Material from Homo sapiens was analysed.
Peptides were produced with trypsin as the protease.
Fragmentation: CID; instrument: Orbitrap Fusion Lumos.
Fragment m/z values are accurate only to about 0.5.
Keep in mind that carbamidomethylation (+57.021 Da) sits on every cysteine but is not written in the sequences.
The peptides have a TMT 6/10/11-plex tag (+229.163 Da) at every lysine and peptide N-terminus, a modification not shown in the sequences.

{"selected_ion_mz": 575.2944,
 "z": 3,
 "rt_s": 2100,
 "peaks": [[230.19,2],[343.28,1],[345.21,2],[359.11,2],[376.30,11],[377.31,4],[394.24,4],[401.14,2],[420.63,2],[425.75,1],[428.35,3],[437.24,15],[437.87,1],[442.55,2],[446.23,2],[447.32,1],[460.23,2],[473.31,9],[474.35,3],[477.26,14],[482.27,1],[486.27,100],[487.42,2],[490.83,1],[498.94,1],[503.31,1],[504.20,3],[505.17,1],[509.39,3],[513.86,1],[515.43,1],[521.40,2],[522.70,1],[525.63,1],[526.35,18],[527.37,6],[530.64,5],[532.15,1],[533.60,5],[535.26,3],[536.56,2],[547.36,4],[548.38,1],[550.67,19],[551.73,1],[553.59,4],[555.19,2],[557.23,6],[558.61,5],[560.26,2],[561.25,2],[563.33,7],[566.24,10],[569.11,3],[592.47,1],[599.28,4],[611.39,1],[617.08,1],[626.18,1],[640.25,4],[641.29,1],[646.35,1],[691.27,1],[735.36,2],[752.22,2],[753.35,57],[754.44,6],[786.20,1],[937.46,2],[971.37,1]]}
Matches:
1. LPSPEPSM(ox)S(ph)PK, 0.95
Mods: oxidation on M8 and phosphorylation on S9; Molecular formula: C67[13C]8H125N14[15N]2O25PS; Precursor error: -3.2 ppm; Bonds covered: 7 of 10; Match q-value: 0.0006; From protein: Centriolar coiled-coil protein of 110 kDa (CCP110, O43303); Neutral mass: 1722.861 Da
Annotation: 376.30 -> y1+; 394.24 -> y4++; 437.24 -> y6-H3PO4++; 473.31 -> y2+; 474.35 -> y2+ M+1; 477.26 -> y6-H2O++; 486.27 -> y6++; 509.39 -> b3-H2O+; 527.37 -> b3+; 550.67 -> y7++; 599.28 -> y8++; 640.25 -> y3+; 641.29 -> y3+ M+1; 753.35 -> b5+; 754.44 -> b5+ M+1